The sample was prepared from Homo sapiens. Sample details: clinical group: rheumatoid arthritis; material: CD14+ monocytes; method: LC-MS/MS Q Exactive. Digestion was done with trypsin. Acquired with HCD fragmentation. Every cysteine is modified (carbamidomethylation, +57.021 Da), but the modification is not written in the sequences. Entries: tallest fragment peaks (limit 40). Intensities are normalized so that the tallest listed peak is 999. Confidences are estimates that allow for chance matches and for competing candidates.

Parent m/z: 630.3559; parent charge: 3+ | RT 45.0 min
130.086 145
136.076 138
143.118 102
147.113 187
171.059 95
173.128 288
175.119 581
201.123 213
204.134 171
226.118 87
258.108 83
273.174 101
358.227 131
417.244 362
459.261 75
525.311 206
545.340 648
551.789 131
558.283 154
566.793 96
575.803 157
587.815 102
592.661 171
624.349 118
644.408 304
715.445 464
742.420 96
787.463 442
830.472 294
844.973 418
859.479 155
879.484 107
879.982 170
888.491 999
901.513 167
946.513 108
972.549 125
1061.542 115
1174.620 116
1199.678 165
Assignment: LSDGIRKFAADAVKLER (confidence 0.99)
Chemical formula: C83H141N25O25 | Calculated mass: 1888.0530 Da | Matched intensity: 75% | Bond coverage: 11 of 16
Labelled peaks:
130.086 145 n/a
136.076 138 n/a
143.118 102 n/a
147.113 187 n/a
171.059 95 n/a
173.128 288 a2
175.119 581 y1
201.123 213 b2
204.134 171 n/a
226.118 87 n/a
258.108 83 int AAD
273.174 101 y4²⁺
358.227 131 y6²⁺
417.244 362 y3
459.261 75 b8²⁺
525.311 206 y14³⁺
545.340 648 y4
551.789 131 n/a
558.283 154 n/a
566.793 96 n/a
575.803 157 n/a
587.815 102 b11²⁺
592.661 171 y16³⁺
624.349 118 n/a
644.408 304 y5
715.445 464 y6
742.420 96 n/a
787.463 442 y14²⁺
830.472 294 y7
844.973 418 y15²⁺
859.479 155 n/a
879.484 107 y16-H2O²⁺
879.982 170 y16-NH3²⁺
888.491 999 y16²⁺
901.513 167 y8
946.513 108 n/a
972.549 125 y9
1061.542 115 n/a
1174.620 116 b11
1199.678 165 n/a